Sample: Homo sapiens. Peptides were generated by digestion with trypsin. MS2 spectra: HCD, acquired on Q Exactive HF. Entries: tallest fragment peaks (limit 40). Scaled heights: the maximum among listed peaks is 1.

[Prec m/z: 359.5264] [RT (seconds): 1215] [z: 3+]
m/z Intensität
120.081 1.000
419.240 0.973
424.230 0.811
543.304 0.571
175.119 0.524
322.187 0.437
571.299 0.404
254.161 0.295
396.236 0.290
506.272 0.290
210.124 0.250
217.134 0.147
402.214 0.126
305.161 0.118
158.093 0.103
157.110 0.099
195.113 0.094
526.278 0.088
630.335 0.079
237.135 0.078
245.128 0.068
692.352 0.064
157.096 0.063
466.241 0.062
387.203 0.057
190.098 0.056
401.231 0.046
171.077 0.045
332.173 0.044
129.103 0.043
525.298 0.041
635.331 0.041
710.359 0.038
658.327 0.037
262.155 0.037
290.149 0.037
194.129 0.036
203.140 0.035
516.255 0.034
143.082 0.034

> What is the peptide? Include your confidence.
1) AVRM(+15.99)PSPFR [0.95]

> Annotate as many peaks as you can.
imm F at 120.081, y1-H2O at 157.110, y1-NH3 at 158.093, y1 at 175.119, y3++ at 210.124, y4-NH3++ at 245.128, y2-NH3 at 305.161, y2 at 322.187, y3-H2O at 401.231, y3-NH3 at 402.214, y3 at 419.240, y4 at 506.272, a5 at 543.304, b5 at 571.299

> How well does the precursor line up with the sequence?
theoretical_mz=359.5272; error=-2.1 ppm.

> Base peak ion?
mz=120.081; ion=imm F; description=the immonium ion of phenylalanine